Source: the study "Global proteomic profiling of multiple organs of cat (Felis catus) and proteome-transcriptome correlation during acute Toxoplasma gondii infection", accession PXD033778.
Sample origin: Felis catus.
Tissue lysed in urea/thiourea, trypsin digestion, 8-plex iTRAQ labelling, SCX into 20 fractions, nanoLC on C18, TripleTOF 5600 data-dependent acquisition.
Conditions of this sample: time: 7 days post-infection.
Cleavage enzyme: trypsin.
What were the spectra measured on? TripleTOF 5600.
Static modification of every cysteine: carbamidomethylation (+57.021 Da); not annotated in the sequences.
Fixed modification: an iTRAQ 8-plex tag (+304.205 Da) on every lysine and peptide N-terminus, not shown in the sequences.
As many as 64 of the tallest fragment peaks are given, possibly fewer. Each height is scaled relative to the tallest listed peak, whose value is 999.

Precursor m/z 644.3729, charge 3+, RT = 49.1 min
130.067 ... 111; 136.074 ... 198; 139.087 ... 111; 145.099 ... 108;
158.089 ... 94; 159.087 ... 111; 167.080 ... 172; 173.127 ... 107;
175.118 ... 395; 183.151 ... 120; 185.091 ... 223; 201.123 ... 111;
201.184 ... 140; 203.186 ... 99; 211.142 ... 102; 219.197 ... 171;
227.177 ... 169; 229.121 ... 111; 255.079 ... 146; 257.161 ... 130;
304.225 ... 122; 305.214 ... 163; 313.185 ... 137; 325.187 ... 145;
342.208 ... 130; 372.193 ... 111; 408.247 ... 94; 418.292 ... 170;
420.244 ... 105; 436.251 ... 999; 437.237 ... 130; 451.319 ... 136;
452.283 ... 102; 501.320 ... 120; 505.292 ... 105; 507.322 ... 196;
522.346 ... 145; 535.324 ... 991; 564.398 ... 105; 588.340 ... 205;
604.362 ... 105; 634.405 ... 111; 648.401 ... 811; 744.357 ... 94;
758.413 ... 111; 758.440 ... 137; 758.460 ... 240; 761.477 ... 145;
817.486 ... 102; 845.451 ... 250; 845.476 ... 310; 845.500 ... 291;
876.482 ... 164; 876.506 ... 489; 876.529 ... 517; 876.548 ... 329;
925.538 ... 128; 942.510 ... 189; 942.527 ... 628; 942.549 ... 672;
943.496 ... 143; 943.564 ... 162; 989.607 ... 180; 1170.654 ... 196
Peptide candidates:
1) MVLLDLPSIGSQVVR (confidence 0.99)
PTMs: only the fixed ones
Elemental formula: C79[13C]7H151N22[15N]O24S
Theoretical neutral mass: 1930.1228 Da
Share of listed intensity explained: 49%
Backbone bonds with an ion: 11 of 14
Species: Felis catus
Precursor neutral mass: 1930.097 Da
Order not shown by the fragments: I9-G10, Q12-V14
Fragment annotation:
130.067 ... 111 <?>; 136.074 ... 198 <?>; 139.087 ... 111 <?>; 145.099 ... 108 <?>;
158.089 ... 94 <y1-NH3>; 159.087 ... 111 <?>; 167.080 ... 172 <int PS-H2O>; 173.127 ... 107 <int SI-CO>;
175.118 ... 395 <y1>; 183.151 ... 120 <?>; 185.091 ... 223 <int PS>; 201.123 ... 111 <int SI>;
201.184 ... 140 <?>; 203.186 ... 99 <?>; 211.142 ... 102 <int LP>; 219.197 ... 171 <?>;
227.177 ... 169 <?>; 229.121 ... 111 <?>; 255.079 ... 146 <?>; 257.161 ... 130 <y2-NH3>;
304.225 ... 122 <?>; 305.214 ... 163 <?>; 313.185 ... 137 <?>; 325.187 ... 145 <?>;
342.208 ... 130 <?>; 372.193 ... 111 <?>; 408.247 ... 94 <?>; 418.292 ... 170 <?>;
420.244 ... 105 <?>; 436.251 ... 999 <b1>; 437.237 ... 130 <?>; 451.319 ... 136 <?>;
452.283 ... 102 <?>; 501.320 ... 120 <y4>; 505.292 ... 105 <?>; 507.322 ... 196 <a2>;
522.346 ... 145 <?>; 535.324 ... 991 <b2>; 564.398 ... 105 <?>; 588.340 ... 205 <y5>;
604.362 ... 105 <?>; 634.405 ... 111 <?>; 648.401 ... 811 <b3>; 744.357 ... 94 <?>;
758.413 ... 111 <?>; 758.440 ... 137 <?>; 758.460 ... 240 <y7>; 761.477 ... 145 <b4>;
817.486 ... 102 <?>; 845.451 ... 250 <?>; 845.476 ... 310 <y8>; 845.500 ... 291 <?>;
876.482 ... 164 <?>; 876.506 ... 489 <b5>; 876.529 ... 517 <?>; 876.548 ... 329 <?>;
925.538 ... 128 <?>; 942.510 ... 189 <?>; 942.527 ... 628 <y9>; 942.549 ... 672 <?>;
943.496 ... 143 <?>; 943.564 ... 162 <?>; 989.607 ... 180 <b6>; 1170.654 ... 196 <y11>